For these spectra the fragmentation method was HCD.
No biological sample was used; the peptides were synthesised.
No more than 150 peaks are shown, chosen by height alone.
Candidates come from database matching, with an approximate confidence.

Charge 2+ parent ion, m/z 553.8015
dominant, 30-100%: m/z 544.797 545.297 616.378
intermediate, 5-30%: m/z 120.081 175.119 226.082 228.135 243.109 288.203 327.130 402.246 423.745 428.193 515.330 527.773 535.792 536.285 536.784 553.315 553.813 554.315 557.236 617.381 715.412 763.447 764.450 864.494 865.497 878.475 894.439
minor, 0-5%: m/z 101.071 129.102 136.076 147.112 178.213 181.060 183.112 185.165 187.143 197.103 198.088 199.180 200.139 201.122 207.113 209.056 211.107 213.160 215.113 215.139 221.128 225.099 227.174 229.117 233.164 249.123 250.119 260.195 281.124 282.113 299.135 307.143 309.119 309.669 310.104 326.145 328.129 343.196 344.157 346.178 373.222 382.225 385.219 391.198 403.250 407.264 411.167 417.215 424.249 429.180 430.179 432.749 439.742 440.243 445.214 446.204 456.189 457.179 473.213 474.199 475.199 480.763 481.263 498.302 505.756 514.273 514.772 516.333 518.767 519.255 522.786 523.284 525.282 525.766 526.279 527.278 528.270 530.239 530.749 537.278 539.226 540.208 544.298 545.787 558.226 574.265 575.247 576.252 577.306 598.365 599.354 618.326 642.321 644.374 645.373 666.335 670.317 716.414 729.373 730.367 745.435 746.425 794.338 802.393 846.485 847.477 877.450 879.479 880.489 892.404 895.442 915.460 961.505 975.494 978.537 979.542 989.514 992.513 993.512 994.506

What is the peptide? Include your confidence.
QNTFTLNLR
Conf.: 0.99

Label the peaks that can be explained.
544.797	precursor-H2O++
545.297	precursor-H2O++ 13C
616.378	y5+
515.330	y4+
864.494	y7+
763.447	y6+
402.246	y3+
327.130	b3-NH3+
243.109	b2+
617.381	y5+ 13C
865.497	y7+ 13C
175.119	y1+
764.450	y6+ 13C
226.082	b2-NH3+
120.081	imm F
228.135	internal LN
288.203	y2+
423.745	y7-H2O++
575.247	b5-NH3+
225.099	b2-H2O+
516.333	y4+ 13C
474.199	b4-NH3+
344.157	b3+
978.537	y8+
326.145	b3-H2O+
221.128	internal TF-CO
424.249	y7-H2O++ 13C
403.250	y3+ 13C
249.123	internal TF
473.213	b4-H2O+
846.485	y7-H2O+
382.225	y6++
599.354	y5-NH3+
101.071	a1+
480.763	y8-H2O++
979.542	y8+ 13C
200.139	internal LN-CO
385.219	y3-NH3+
373.222	y6-H2O++
598.365	y5-H2O+
576.252	b5-NH3+ 13C
481.263	y8-H2O++ 13C
432.749	y7++
215.113	a2+
961.505	y8-NH3+
745.435	y6-H2O+
574.265	b5-H2O+
475.199	b4-NH3+ 13C
215.139	internal TL
746.425	y6-NH3+
915.460	b8-NH3+
498.302	y4-NH3+
187.143	internal TL-CO